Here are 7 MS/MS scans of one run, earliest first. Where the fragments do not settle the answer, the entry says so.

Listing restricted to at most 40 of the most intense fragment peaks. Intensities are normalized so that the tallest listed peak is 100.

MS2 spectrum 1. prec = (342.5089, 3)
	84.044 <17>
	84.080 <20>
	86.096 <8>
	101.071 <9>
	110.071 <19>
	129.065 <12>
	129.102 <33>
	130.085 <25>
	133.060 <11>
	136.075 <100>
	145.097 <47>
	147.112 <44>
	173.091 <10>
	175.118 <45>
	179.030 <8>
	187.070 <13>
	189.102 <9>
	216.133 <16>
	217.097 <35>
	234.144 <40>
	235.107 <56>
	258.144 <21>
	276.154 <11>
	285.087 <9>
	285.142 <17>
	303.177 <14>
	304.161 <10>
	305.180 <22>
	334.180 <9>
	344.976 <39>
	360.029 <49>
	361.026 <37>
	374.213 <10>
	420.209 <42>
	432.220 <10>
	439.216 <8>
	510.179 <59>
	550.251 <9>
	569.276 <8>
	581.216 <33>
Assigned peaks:
- y1, 175.118
- immonium H, 110.071
- immonium E-H2O, 84.044
- y4²⁺, 285.142
- y2, 303.177
- y3, 432.220
- a1, 101.071
- y4, 569.276
- immonium L/I, 86.096
First choice: QQSIHEQR
Estimated probability: 90%

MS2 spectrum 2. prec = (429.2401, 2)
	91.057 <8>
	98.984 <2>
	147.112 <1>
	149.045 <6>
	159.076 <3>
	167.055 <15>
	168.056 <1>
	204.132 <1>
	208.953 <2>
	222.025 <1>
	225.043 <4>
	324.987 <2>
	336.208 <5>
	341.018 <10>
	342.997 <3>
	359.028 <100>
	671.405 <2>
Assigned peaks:
- y6²⁺, 336.208
- a2, 159.076
- y6, 671.405
- y1, 147.112
First choice: DAPIKADK
Estimated probability: 90%

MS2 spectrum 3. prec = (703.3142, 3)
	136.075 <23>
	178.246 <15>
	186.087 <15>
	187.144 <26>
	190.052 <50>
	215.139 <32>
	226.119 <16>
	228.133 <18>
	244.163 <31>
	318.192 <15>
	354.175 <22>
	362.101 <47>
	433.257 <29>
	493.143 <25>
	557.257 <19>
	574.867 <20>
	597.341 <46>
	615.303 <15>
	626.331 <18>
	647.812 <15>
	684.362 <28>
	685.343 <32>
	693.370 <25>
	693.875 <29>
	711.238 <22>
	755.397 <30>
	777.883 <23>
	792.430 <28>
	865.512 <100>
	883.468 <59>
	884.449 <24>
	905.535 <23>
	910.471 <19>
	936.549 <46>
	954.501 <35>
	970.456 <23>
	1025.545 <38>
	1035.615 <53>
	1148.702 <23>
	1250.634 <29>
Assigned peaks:
- y9, 883.468
- b1, 190.052
- b3, 362.101
- y5, 597.341
- y11, 1025.545
- y10, 954.501
- y2, 244.163
- y7, 755.397
- y14, 1250.634
- y6, 684.362
- b4, 493.143
- PQQ internal, 354.175
- b6, 711.238
- PGA internal, 226.119
First choice: (ac)-M(ox)DGMFAM(ox)PGAAAGAASPQQPK
Estimated probability: 98%

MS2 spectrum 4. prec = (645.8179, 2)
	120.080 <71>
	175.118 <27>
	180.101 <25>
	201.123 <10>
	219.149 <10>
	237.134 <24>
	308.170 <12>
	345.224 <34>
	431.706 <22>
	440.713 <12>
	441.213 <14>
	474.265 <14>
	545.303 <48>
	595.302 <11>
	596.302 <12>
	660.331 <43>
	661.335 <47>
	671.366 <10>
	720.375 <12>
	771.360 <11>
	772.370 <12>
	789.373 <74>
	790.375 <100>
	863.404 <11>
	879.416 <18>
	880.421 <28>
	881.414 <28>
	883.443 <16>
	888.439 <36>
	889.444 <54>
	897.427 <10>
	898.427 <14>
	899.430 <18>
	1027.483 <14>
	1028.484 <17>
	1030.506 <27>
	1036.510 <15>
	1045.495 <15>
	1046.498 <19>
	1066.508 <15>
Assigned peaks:
- immonium F, 120.080
- y8, 1030.506
- y7, 883.443
- y6, 720.375
First choice: LM(ox)FYTIETEK
Estimated probability: 80%
Could also be: LSQSSQDSSPVR 10%
The evidence is split between these peptides.

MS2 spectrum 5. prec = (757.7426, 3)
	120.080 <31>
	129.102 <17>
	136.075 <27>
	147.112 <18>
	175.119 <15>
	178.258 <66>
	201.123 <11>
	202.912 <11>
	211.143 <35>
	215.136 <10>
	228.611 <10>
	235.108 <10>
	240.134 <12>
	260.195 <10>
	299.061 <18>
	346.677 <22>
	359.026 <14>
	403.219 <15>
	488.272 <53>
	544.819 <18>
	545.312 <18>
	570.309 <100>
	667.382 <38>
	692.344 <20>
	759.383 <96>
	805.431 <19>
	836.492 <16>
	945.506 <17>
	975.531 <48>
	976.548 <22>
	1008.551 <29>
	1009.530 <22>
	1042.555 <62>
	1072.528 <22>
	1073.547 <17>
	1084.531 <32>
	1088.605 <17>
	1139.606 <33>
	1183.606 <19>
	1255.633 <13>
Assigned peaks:
- b9²⁺, 488.272
- b9, 975.531
- y5, 667.382
- y9, 1084.531
- immonium F, 120.080
- immonium Y, 136.075
- b6²⁺, 346.677
- b6, 692.344
- y10, 1183.606
- b7, 805.431
- b10²⁺, 544.819
- y1, 147.112
- b10, 1088.605
- y1-H2O, 129.102
- b7²⁺, 403.219
First choice: SRHPDVILGIVSNTDPIFYK
Estimated probability: 90%

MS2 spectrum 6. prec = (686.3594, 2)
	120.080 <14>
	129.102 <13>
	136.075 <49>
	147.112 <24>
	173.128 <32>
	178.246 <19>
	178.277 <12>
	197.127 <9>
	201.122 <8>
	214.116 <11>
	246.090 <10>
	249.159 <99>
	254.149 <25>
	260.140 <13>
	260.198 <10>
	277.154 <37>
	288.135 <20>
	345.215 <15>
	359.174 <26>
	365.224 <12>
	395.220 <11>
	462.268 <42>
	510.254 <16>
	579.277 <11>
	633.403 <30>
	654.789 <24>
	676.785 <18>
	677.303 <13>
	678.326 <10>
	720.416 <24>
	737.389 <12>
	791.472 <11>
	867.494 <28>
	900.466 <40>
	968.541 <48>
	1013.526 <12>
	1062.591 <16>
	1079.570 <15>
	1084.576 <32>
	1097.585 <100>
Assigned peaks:
- immonium Y, 136.075
- y4, 462.268
- y8, 900.466
- y2-NH3, 277.154
- y10, 1084.576
- b3, 359.174
- y1, 147.112
- b2, 288.135
- immonium F, 120.080
- y1-H2O, 129.102
- a2, 260.140
- y3, 365.224
- y7, 737.389
- y9, 1013.526
First choice: IC[+71.0371]AIYAGFPAFK
Estimated probability: 90%

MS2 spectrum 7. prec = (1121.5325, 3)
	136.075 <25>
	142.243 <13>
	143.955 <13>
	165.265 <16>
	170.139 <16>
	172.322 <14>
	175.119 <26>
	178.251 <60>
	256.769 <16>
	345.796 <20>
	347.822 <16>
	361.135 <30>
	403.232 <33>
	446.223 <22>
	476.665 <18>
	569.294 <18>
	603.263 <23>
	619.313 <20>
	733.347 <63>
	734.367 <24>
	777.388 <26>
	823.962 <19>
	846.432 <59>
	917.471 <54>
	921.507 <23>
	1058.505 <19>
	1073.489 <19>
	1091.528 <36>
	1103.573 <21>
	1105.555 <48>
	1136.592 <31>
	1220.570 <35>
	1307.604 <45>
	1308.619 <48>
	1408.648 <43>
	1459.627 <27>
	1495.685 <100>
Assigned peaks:
- y14, 1495.685
- y6, 733.347
- y7, 846.432
- y8, 917.471
- y12 M+1, 1308.619
- y10, 1105.555
- y12, 1307.604
- y13, 1408.648
- b10, 1091.528
- y11, 1220.570
- y3, 403.232
- b4, 361.135
- y1, 175.119
- immonium Y, 136.075
- b7, 734.367
- y5, 619.313
- b6-H2O, 569.294
First choice: SGSEILFDEILSAYENVSTSDSTALNSEIDR
Estimated probability: 90%

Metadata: Yeast (Saccharomyces cerevisiae) strains expressing HA-tagged Tom40 or a Tom40-18 variant were compared with a pdr5-deletion strain carrying the empty p426-ADH vector, four replicates each. The design likely probes proteins associated with the mitochondrial outer membrane translocase Tom40. Sample details: organism: Saccharomyces cerevisiae. Cleaved with trypsin. The data were collected using HCD fragmentation.